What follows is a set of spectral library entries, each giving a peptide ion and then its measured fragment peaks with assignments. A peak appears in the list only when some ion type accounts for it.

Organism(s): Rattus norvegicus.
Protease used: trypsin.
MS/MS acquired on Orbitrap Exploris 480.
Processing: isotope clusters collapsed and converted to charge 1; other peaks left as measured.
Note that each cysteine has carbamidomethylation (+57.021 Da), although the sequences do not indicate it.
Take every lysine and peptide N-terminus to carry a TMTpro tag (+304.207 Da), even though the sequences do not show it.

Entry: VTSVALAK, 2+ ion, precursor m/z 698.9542
(305.2139;23) [tag ion]
(376.2880;8) [a(1)]
(404.2824;17) [b(1)]
(451.3193;39) [y(1)]
(505.3311;5) [b(2)]
(522.3563;14) [y(2)]
(592.3627;8) [b(3)]
(635.4368;5) [y(3)]
(691.4308;23) [b(4)]
(762.4664;13) [b(5)]
(875.5476;12) [b(6)]
(946.5842;14) [b(7)]
(993.6239;9) [y(7)]
(1396.8975;100) [prec]
Confidence: 99%